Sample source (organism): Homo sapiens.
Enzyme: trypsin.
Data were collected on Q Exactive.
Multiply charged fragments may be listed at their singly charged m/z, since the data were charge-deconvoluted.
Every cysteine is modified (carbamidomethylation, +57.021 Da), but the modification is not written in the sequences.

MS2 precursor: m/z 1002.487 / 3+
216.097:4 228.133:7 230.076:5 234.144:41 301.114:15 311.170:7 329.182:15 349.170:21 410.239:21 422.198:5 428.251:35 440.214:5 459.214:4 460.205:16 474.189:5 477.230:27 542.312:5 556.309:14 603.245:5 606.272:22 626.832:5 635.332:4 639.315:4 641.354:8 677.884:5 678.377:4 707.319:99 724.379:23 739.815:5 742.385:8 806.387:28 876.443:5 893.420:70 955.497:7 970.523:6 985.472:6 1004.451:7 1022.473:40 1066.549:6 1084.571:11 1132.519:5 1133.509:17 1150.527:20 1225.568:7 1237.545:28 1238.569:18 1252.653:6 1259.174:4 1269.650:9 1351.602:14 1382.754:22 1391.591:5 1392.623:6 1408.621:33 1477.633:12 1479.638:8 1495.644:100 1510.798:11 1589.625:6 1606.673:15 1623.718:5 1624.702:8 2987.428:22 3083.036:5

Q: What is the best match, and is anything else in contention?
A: EAKVQWKVDNALQSGNSQESVTEQDSK
Estimated probability: 0.99
Close rivals: none

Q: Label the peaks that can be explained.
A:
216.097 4 QS internal
228.133 7 VQ internal
230.076 5 DN internal
234.144 41 y2
301.114 15 DNA internal
311.170 7 b3-H2O
329.182 15 b3
349.170 21 y3
410.239 21 b4-H2O
422.198 5 unknown
428.251 35 b4
440.214 5 unknown
459.214 4 y4-H2O
460.205 16 y4-NH3
474.189 5 unknown
477.230 27 y4
542.312 5 unknown
556.309 14 b5
603.245 5 unknown
606.272 22 y5
626.832 5 unknown
635.332 4 b11^2
639.315 4 unknown
641.354 8 unknown
677.884 5 unknown
678.377 4 unknown
707.319 99 y6
724.379 23 b6-H2O
739.815 5 y14-NH3^2
742.385 8 b6
806.387 28 y7
876.443 5 b16-NH3^2
893.420 70 y8
955.497 7 unknown
970.523 6 unknown
985.472 6 unknown
1004.451 7 y9-H2O
1022.473 40 y9
1066.549 6 b9-H2O
1084.571 11 b9
1132.519 5 y21^2
1133.509 17 y10-NH3
1150.527 20 y10
1225.568 7 y22^2
1237.545 28 y11
1238.569 18 unknown
1252.653 6 b11-NH3
1259.174 4 unknown
1269.650 9 b11
1351.602 14 y12
1382.754 22 b12
1391.591 5 y13-NH3
1392.623 6 unknown
1408.621 33 y13
1477.633 12 y14-H2O
1479.638 8 unknown
1495.644 100 y14
1510.798 11 b13
1589.625 6 unknown
1606.673 15 y15-NH3
1623.718 5 y15
1624.702 8 unknown
2987.428 22 unknown
3083.036 5 unknown